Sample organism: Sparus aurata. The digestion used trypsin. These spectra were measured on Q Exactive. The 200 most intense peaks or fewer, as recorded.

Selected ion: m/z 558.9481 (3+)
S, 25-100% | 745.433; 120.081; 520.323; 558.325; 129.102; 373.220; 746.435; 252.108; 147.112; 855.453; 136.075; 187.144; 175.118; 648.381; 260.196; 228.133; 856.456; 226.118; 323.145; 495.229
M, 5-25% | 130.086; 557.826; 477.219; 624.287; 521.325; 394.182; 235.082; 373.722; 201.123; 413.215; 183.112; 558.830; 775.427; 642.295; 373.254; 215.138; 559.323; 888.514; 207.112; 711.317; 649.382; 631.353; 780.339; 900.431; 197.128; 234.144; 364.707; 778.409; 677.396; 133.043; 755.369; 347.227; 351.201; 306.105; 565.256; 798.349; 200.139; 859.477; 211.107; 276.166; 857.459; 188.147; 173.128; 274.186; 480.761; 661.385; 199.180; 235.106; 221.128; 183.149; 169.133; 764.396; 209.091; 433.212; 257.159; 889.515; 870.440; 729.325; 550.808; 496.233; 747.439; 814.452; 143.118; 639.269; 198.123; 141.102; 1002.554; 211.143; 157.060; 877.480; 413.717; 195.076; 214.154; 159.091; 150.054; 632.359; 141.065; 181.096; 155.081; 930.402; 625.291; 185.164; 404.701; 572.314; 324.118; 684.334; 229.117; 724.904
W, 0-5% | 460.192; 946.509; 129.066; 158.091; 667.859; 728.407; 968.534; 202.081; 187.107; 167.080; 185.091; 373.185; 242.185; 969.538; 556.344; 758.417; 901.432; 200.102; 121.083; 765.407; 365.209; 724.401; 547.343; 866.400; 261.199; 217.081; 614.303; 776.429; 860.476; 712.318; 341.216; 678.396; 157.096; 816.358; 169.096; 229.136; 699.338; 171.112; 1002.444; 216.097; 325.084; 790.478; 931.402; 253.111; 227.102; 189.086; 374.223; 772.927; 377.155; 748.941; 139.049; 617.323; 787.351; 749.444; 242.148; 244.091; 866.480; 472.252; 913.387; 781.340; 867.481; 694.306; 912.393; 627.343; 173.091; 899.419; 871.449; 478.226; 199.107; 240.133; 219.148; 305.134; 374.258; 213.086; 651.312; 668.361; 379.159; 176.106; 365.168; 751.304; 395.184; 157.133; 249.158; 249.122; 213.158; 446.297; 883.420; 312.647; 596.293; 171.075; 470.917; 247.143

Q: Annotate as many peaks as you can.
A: 120.081 immonium F, 121.083 immonium F 13C, 155.081 internal AT-H2O, 158.091 y1-NH3, 173.091 internal AT, 175.118 y1, 198.123 internal PQ-CO, 202.081 internal SN, 207.112 internal FS-CO, 219.148 internal FV-CO, 221.128 internal TF-CO, 226.118 internal PQ, 235.082 b2-NH3, 235.106 internal FS, 247.143 internal FV, 249.122 internal TF, 252.108 b2, 253.111 b2 13C, 257.159 y2-NH3, 274.186 y2, 305.134 b3-H2O, 312.647 b6-H2O++, 323.145 b3, 364.707 y6-NH3++, 365.168 b7++, 365.209 y6-NH3++ 13C, 373.185 internal PQF, 373.220 y6++, 373.254 y3, 373.722 y6++ 13C, 374.223 y6++ 13C2, 374.258 y3 13C, 377.155 b4-NH3, 394.182 b4, 395.184 b4 13C, 472.252 internal PQFV, 477.219 b5-H2O, 478.226 b5-H2O 13C, 495.229 b5, 496.233 b5 13C, 520.323 y4, 521.325 y4 13C, 614.303 a6, 624.287 b6-H2O, 625.291 b6-H2O 13C, 631.353 y5-NH3, 632.359 y5-NH3 13C, 642.295 b6, 648.381 y5, 649.382 y5 13C, 711.317 b7-H2O, 712.318 b7-H2O 13C, 728.407 y6-NH3, 729.325 b7, 745.433 y6, 746.435 y6 13C, 747.439 y6 13C2, 798.349 b8-H2O, 816.358 b8, 859.477 y7, 860.476 y7 13C, 912.393 b9-H2O, 930.402 b9, 931.402 b9 13C, 946.509 y8

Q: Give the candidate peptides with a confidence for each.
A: NHAATFSSNPQFVVR, probability 0.99

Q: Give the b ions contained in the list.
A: b2, b3, b4, b5, b6, b7, b8 and b9.

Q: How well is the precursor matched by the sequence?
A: Computed m/z 558.9497, giving -2.9 ppm error.

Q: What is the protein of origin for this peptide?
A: calpain-2 (LOC115597148, A0A671YQ70), residues 376 to 390.

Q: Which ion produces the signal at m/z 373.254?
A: Peak at m/z 373.254, assigned y3: the last 3 residues (VVR), charge 1+.